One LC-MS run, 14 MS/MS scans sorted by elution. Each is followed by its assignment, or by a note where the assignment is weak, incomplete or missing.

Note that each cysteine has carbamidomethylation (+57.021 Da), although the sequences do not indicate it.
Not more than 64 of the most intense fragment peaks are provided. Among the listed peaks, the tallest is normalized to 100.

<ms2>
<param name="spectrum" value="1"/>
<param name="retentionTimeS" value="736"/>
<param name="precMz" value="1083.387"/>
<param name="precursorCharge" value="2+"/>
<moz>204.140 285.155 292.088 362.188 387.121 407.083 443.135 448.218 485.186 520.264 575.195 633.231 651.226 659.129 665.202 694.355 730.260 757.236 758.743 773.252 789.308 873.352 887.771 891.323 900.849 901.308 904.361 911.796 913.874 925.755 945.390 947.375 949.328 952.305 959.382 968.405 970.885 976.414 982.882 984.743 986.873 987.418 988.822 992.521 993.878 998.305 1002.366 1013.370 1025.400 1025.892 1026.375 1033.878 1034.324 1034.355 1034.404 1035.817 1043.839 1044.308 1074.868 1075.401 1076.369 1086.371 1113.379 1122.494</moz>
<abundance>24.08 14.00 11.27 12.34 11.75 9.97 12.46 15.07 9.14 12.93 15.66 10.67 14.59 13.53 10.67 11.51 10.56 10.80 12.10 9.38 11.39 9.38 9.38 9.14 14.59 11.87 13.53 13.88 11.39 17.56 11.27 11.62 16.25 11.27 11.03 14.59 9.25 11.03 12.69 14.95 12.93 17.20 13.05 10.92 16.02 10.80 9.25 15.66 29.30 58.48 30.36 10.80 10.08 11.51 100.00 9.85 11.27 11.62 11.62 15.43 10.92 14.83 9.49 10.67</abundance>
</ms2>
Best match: S[Phospho]KSYST[Phospho]DDEEDTQQSTGK, probability 45%; else S[Phospho]KSYS[Phospho]TDDEEDTQQSTGK, probability 25%; else SKS[Phospho]YST[Phospho]DDEEDTQQSTGK, probability 10%
Fragment annotation for the leading candidate:
520.26  y5
1122.49  y10
633.23  b5
1044.31  b8
976.41  y9-NH3
285.16  b3-H3PO4
448.22  b4-H3PO4
1034.40  prec-H3PO4(2+)
1074.87  prec-NH3(2+)

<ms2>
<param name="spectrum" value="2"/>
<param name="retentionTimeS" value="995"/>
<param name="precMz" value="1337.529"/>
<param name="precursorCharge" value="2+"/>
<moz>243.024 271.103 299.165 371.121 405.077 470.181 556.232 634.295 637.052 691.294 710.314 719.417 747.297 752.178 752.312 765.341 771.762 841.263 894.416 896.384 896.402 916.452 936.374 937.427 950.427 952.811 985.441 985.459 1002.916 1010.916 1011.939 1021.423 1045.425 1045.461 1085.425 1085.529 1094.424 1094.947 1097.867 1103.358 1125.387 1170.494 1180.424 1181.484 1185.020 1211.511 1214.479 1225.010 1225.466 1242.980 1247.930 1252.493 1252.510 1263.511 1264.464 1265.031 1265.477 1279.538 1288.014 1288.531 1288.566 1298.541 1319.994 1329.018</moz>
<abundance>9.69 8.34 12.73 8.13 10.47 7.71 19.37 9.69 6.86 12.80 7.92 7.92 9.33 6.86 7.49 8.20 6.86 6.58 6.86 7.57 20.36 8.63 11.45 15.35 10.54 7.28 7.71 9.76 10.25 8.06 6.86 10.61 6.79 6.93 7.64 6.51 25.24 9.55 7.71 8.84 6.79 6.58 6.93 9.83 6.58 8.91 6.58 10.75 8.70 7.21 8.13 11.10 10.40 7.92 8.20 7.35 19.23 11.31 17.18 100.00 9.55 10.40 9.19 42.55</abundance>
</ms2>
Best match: NGSLDS[Phospho]PGKQDTEEDEEEDEKDK, probability 90%
Fragment annotation:
634.30  y5
1021.42  y8
1265.48  y10
1010.92  y17(2+)
1094.42  y18(2+)
936.37  b9
1264.46  b22(2+)
1045.43  y18-H3PO4(2+)
1242.98  y21-H2O(2+)
470.18  b5-NH3
556.23  b6-H3PO4
1288.53  prec-H3PO4(2+)

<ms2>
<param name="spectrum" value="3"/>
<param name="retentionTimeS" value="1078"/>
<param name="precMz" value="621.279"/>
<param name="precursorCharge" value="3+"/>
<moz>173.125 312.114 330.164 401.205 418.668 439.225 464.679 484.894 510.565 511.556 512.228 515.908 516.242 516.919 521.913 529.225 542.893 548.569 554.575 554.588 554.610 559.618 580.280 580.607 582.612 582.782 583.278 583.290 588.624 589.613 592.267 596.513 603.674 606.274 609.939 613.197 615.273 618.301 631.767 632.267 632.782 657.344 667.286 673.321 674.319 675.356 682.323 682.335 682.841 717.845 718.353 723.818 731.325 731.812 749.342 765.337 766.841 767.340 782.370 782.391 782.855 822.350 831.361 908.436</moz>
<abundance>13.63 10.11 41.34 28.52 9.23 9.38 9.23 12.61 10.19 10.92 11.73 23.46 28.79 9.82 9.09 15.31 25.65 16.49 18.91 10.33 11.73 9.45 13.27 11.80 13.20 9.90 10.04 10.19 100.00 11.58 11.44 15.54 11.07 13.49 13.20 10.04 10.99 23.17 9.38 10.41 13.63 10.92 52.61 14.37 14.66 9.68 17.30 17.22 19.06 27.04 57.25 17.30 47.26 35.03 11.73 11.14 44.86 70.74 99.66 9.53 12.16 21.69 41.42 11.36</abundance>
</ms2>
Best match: SLEAQAEKYS[Phospho]QKEDR, probability 90%
Fragment annotation:
631.77  y9(2+)
667.29  y10(2+)
731.33  y11(2+)
766.84  y12(2+)
831.36  y13(2+)
554.58  y13(3+)
592.27  y14(3+)
330.16  b3
401.21  b4
657.34  y5-H2O
582.78  y9-H3PO4(2+)
618.30  y10-H3PO4(2+)
682.34  y11-H3PO4(2+)
717.85  y12-H3PO4(2+)
782.37  y13-H3PO4(2+)
822.35  y13-H2O(2+)
512.23  b5-NH3
583.28  b6-NH3
588.62  prec-H3PO4(3+)
615.27  prec-H2O(3+)
632.27  y9(2+) M+1
682.84  y11-H3PO4(2+) M+1
767.34  y12(2+) M+1

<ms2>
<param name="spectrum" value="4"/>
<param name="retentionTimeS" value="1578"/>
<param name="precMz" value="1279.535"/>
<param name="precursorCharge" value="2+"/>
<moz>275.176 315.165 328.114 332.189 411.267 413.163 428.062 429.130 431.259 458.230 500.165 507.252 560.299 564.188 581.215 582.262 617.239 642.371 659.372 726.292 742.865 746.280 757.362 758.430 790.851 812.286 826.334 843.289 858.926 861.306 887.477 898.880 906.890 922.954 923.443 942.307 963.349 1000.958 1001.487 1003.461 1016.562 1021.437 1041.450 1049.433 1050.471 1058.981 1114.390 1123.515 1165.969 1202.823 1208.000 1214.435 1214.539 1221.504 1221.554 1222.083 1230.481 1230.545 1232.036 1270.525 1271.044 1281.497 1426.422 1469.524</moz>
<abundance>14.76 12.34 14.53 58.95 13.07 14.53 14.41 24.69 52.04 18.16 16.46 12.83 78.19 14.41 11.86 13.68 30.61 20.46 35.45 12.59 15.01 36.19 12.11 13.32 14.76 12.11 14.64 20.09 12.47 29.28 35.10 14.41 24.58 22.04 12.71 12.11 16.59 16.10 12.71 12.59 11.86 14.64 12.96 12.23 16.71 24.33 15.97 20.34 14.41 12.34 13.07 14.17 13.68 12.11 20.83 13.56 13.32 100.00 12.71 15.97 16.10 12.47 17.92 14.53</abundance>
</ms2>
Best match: VDEDSAEDTQS[Phospho]NDGKEVVEVGQK, probability 65%; else VDEDSAEDT[Phospho]QSNDGKEVVEVGQK, probability 30%
Fragment annotation for the leading candidate:
275.18  y2
332.19  y3
431.26  y4
560.30  y5
659.37  y6
758.43  y7
887.48  y8
906.89  y16(2+)
1050.47  y19(2+)
617.24  b6
746.28  b7
861.31  b8
315.17  y3-NH3
1001.49  y19-H3PO4(2+)
1041.45  y19-H2O(2+)
1058.98  y20-H3PO4(2+)
1123.52  y21-H3PO4(2+)
1221.50  y22-NH3(2+)
843.29  b8-H2O
1230.55  prec-H3PO4(2+)
1270.53  prec-H2O(2+)
1271.04  prec-NH3(2+)

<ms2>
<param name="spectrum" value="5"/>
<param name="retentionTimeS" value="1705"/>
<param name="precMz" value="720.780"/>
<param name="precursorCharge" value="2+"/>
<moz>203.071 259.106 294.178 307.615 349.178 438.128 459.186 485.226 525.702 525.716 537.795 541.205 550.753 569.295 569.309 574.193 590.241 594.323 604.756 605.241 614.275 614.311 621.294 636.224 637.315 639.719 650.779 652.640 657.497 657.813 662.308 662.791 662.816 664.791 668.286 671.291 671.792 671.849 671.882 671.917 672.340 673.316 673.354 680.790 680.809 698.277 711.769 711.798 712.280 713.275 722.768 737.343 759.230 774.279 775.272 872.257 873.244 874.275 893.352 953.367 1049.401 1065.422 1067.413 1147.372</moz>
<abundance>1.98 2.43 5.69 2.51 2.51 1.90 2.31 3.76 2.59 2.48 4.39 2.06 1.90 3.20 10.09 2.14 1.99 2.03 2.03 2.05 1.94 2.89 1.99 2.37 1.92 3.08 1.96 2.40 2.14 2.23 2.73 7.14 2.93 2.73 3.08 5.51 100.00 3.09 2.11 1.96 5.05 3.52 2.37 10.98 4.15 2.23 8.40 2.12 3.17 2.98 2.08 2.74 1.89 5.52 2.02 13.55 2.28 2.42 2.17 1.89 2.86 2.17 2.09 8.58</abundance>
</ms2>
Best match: REGSCS[Phospho]DFQFK, probability 75%; else REGS[Phospho]CSDFQFK, probability 15%
Fragment annotation for the leading candidate:
294.18  y2
569.31  y4
590.24  b5
872.26  b7
1147.37  b9
574.19  b9(2+)
774.28  b7-H3PO4
1049.40  b9-H3PO4
671.79  prec-H3PO4(2+)
711.77  prec-H2O(2+)
712.28  prec-NH3(2+)

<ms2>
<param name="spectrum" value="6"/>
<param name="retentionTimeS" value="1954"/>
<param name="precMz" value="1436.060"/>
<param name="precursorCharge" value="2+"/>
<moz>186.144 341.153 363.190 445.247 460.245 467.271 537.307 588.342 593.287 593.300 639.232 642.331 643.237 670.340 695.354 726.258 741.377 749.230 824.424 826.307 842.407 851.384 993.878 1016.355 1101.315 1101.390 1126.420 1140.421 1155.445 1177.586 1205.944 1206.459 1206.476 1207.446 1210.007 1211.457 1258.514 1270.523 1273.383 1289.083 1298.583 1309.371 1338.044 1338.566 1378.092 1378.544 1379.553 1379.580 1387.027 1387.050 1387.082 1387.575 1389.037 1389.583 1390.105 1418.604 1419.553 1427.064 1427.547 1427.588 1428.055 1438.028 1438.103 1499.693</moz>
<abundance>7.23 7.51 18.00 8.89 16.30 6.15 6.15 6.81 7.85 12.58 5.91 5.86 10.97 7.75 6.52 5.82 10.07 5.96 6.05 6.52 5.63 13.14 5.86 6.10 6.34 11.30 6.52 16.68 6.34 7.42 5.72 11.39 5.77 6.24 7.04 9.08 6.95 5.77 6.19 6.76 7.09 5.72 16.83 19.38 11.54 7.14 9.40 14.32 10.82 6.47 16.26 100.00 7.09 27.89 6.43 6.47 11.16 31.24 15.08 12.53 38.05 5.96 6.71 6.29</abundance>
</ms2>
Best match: ETQTPLATHQS[Phospho]EEDEEDEEMVESK, probability 60%; else ETQTPLAT[Phospho]HQSEEDEEDEEMVESK, probability 30%
Fragment annotation for the leading candidate:
363.19  y3
593.30  y5
851.38  y7
1101.39  y18(2+)
1206.48  y20(2+)
670.34  b6
741.38  b7
824.42  b8-H2O
1270.52  b22-H3PO4(2+)
1387.08  prec-H3PO4(2+)
1427.06  prec-H2O(2+)
1427.55  prec-NH3(2+)
1428.06  prec-NH3(2+) M+1

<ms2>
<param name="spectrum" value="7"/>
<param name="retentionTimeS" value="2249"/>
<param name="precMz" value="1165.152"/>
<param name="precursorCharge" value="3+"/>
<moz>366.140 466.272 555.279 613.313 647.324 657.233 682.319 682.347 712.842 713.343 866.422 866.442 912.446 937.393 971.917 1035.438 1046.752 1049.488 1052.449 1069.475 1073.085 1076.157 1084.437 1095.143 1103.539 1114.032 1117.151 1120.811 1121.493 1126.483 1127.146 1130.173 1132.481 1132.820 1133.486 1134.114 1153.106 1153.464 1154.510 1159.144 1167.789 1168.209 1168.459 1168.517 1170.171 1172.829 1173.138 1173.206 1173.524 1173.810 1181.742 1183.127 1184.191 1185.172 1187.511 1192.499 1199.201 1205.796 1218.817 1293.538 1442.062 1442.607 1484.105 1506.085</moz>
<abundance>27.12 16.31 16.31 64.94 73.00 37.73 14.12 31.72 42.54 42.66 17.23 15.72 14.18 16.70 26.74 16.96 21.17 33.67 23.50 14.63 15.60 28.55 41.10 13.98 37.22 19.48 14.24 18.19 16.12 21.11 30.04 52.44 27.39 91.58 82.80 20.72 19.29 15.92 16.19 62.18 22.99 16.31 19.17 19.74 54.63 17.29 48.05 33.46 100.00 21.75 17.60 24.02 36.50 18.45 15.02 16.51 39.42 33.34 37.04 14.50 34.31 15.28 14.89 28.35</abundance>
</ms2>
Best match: ELLQES[Phospho]QEEEEEEEEEMPSKDPSPEPPSR, probability 90%
Fragment annotation:
682.35  y6
866.44  y8
555.28  y10(2+)
647.32  y12(2+)
712.84  y13(2+)
1035.44  y18(2+)
1293.54  y22(2+)
1084.44  y27(3+)
613.31  b5
466.27  b4-H2O
1132.48  prec-H3PO4(3+)
1159.14  prec-H2O(3+)
713.34  y13(2+) M+1
1132.82  prec-H3PO4(3+) M+1

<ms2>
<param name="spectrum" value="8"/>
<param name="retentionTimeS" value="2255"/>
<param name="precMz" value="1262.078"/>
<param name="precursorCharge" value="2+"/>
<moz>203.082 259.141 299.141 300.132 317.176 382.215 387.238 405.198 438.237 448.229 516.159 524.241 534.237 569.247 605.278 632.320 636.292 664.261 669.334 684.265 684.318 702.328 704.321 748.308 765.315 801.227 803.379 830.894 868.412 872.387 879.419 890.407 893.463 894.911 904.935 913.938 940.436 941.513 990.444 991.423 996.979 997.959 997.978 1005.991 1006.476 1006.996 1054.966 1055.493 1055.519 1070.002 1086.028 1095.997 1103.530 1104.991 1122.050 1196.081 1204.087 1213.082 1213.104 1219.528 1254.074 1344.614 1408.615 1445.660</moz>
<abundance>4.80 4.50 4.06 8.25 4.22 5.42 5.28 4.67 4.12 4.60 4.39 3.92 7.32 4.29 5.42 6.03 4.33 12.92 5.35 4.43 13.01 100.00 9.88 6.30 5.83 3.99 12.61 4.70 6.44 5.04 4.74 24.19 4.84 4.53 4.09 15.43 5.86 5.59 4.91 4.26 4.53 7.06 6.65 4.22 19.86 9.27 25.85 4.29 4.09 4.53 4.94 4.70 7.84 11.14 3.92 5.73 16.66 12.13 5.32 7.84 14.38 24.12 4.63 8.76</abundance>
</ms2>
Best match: AMIVPSS[Phospho]PSKTPEEVSTPAEEEK, probability 95%; else AMIVPS[Phospho]SPSKTPEEVSTPAEEEK, probability 5%
Fragment annotation for the leading candidate:
405.20  y3
534.24  y4
605.28  y5
702.33  y6
803.38  y7
890.41  y8
1344.61  y12
1445.66  y13
830.89  y15(2+)
879.42  y16(2+)
1054.97  y19(2+)
203.08  b2
684.32  y6-H2O
872.39  y8-H2O
913.94  y17-H3PO4(2+)
1005.99  y19-H3PO4(2+)
1055.52  y20-H3PO4(2+)
1096.00  y20-NH3(2+)
748.31  b7-H2O
1213.10  prec-H3PO4(2+)

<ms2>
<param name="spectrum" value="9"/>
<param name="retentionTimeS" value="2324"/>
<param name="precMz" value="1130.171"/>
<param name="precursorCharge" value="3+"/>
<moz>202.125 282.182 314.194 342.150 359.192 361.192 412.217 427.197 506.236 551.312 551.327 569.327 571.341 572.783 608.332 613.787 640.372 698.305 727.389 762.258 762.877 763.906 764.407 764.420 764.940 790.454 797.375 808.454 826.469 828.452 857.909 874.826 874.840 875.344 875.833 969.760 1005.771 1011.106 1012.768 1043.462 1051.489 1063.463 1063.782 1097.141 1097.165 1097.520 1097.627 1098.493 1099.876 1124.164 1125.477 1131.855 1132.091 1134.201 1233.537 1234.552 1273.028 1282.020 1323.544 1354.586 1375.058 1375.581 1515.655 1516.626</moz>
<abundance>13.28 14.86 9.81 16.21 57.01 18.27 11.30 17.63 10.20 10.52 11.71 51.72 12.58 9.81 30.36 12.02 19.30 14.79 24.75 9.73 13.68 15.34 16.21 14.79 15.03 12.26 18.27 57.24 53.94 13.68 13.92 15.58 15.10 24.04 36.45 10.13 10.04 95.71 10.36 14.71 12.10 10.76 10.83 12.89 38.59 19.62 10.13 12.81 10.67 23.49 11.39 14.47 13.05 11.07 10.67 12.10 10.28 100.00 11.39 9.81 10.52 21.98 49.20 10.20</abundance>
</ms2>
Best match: TVGTPIASVPGSTNTGTVPGSEKDSDS[Phospho]METEEK, probability 35%; else TVGTPIASVPGSTNTGTVPGSEKDS[Phospho]DSMETEEK, probability 20%
Fragment annotation for the leading candidate:
506.24  y4
874.83  y15(2+)
1282.02  y24(2+)
1375.06  y26(2+)
1515.66  y29(2+)
1063.46  y31(3+)
359.19  b4
569.33  b6
640.37  b7
727.39  b8
826.47  b9
1273.03  y24-H2O(2+)
551.31  b6-H2O
808.45  b9-H2O
1097.52  prec-H3PO4(3+)
1124.16  prec-H2O(3+)
282.18  int. PIA

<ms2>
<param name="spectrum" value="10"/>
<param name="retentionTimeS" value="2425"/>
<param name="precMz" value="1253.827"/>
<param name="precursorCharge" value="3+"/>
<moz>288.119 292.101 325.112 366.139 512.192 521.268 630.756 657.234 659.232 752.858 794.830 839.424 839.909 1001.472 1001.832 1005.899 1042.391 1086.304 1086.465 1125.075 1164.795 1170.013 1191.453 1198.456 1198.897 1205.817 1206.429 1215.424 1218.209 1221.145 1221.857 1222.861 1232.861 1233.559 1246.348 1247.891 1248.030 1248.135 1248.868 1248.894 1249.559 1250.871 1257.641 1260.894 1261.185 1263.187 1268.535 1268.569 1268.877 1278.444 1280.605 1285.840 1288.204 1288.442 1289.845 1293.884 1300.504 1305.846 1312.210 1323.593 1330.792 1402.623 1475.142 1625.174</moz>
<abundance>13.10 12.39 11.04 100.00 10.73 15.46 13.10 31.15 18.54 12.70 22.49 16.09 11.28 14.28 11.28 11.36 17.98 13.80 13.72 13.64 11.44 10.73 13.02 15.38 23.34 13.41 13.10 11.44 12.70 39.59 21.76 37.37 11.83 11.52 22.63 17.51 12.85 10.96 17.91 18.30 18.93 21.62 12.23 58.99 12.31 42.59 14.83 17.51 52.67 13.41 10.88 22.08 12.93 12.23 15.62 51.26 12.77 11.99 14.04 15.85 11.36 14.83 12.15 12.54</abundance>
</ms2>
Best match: TGEEREEEEEEQISES[Phospho]ES[Phospho]EDEENEIIYNPK, probability 20%; else TGEEREEEEEEQIS[Phospho]ESES[Phospho]EDEENEIIYNPK, probability 15%; else TGEEREEEEEEQIS[Phospho]ES[Phospho]ESEDEENEIIYNPK, probability 15%
Fragment annotation for the leading candidate:
521.27  y4
288.12  b3
794.83  b13(2+)
1198.90  b19(2+)
1198.46  y19-NH3(2+)
1042.39  b17-NH3(2+)
1247.89  b20-NH3(2+)
1221.15  prec-H3PO4(3+)
1248.14  prec-NH3(3+)

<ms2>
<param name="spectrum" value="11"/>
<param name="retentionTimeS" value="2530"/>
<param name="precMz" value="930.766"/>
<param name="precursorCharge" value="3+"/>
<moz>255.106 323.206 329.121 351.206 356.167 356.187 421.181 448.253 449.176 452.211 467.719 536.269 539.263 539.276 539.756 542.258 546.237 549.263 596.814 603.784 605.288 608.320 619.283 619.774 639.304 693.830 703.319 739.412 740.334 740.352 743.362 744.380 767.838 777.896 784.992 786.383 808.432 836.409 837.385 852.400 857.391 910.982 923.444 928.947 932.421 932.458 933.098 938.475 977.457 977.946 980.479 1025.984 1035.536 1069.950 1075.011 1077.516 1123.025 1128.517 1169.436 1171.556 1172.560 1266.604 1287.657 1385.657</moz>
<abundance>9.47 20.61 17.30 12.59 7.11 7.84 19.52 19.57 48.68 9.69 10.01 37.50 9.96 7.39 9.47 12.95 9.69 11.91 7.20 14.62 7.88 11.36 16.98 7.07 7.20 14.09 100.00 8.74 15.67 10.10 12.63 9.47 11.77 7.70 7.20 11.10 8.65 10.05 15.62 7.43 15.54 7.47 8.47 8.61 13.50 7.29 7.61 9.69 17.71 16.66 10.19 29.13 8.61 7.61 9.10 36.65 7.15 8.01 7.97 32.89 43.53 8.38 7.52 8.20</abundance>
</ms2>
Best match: AS[Phospho]PLPPPPPPPGAEPACPGSSAAAPEYK, probability 90%
Fragment annotation:
536.27  y4
836.41  y8
923.44  y9
980.48  y10
1077.52  y11
539.26  y11(2+)
619.28  y12(2+)
703.32  y14(2+)
767.84  y15(2+)
977.46  y20(2+)
1025.98  y21(2+)
1123.03  y23(2+)
1171.56  y24(2+)
449.18  b4
546.24  b5
740.33  b7
837.39  b8
1385.66  b14
351.21  b4-H3PO4
448.25  b5-H3PO4
739.41  b8-H3PO4
1287.66  b14-H3PO4
421.18  a4
452.21  int. PPGAE
549.26  int. PPPGAE

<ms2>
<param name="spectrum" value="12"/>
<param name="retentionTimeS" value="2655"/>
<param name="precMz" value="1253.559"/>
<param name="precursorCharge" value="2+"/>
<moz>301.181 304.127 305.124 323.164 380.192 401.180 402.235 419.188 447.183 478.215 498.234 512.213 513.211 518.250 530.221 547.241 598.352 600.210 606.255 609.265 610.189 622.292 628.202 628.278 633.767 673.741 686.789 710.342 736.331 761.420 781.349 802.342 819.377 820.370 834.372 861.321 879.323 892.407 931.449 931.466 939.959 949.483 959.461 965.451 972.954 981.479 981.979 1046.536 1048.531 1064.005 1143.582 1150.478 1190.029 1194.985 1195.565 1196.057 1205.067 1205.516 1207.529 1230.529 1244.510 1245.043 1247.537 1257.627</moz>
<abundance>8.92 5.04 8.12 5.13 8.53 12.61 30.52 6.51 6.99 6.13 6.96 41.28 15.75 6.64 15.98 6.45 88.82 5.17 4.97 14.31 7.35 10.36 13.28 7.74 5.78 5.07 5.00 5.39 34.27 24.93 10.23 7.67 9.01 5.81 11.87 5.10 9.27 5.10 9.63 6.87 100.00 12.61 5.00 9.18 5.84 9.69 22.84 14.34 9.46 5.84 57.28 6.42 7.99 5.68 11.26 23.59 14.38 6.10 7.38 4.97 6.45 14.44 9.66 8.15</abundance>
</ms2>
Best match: EPGYT[Phospho]PPGAGNQNPPGMYPVTGPK, probability 90%
Fragment annotation:
402.24  y4
598.35  y6
761.42  y7
949.48  y9
1046.54  y10
1143.58  y11
1257.63  y12
939.96  y19(2+)
447.18  b4
628.20  b5
879.32  b8
931.47  y9-H2O
931.45  y19-NH3(2+)
981.48  y20-H3PO4(2+)
530.22  b5-H3PO4
610.19  b5-H2O
781.35  b8-H3PO4
861.32  b8-H2O
419.19  a4
1245.04  prec-NH3(2+)
380.19  int. PPGAG

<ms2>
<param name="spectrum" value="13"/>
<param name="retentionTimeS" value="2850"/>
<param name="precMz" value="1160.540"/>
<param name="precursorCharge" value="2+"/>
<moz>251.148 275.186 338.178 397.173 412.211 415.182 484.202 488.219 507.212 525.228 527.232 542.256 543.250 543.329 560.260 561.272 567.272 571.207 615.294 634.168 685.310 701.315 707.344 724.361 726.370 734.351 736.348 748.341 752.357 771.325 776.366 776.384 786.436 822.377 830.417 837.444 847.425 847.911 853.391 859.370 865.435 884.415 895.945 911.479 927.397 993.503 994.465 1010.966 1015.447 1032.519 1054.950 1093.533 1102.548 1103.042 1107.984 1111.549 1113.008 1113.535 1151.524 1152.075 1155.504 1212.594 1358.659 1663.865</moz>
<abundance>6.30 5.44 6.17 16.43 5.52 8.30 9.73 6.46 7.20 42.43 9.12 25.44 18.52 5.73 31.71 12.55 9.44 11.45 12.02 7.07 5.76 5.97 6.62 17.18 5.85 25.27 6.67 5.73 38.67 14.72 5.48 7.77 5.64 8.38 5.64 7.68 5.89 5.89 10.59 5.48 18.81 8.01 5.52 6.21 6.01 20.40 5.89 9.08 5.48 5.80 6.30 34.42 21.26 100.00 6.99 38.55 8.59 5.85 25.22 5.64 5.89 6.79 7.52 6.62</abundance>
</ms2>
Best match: EGLDISHLQGQEELLSS[Phospho]QEK, probability 90%; else EGLDISHLQGQEELLS[Phospho]SQEK, probability 10%
Fragment annotation for the leading candidate:
571.21  y4
771.33  y6
884.42  y7
853.39  y14(2+)
1010.97  y17(2+)
415.18  b4
615.29  b6
752.36  b7
865.44  b8
993.50  b9
560.26  y5-H3PO4
786.44  y7-H3PO4
776.37  y13-NH3(2+)
847.91  y15-H3PO4(2+)
397.17  b4-H2O
734.35  b7-H2O
847.43  b8-H2O
1032.52  b10-H2O
724.36  a7
837.44  a8
1111.55  prec-H3PO4(2+)
1151.52  prec-H2O(2+)

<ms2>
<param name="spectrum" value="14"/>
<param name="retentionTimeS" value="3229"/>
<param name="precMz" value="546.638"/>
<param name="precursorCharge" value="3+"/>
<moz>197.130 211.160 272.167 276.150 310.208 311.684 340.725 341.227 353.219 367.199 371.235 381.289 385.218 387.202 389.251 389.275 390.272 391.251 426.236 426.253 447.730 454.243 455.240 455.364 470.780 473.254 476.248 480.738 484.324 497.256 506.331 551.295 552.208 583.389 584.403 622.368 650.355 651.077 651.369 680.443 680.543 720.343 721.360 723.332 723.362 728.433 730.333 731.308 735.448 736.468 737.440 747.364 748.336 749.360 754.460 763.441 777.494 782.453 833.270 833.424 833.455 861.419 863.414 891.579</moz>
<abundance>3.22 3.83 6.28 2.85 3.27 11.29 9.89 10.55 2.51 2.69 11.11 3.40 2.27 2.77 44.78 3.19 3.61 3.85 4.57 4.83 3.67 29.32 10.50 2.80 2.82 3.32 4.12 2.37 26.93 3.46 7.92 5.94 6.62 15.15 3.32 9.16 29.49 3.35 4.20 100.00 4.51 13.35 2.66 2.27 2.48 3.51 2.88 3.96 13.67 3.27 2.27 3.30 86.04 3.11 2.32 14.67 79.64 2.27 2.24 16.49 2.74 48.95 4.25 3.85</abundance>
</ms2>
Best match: RVES[Phospho]PVLPPVLVPR, probability 99%
Fragment annotation:
371.24  y3
484.32  y4
583.39  y5
680.44  y6
340.73  y6(2+)
777.49  y7
389.25  y7(2+)
385.22  b3
748.34  b6
861.42  b7
454.24  b4-H3PO4
551.30  b5-H3PO4
276.15  b5-H3PO4(2+)
650.36  b6-H3PO4
731.31  b6-NH3
763.44  b7-H3PO4
720.34  a6
833.42  a7
506.33  int. PPVLV

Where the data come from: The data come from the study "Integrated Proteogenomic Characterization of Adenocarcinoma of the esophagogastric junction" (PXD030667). Source species: Homo sapiens. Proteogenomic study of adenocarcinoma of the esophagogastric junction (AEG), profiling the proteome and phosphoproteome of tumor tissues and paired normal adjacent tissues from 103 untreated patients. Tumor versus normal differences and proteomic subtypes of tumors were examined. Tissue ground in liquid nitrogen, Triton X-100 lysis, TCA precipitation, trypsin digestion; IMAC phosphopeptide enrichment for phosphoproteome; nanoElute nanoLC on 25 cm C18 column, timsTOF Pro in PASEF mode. Proteolysis: trypsin.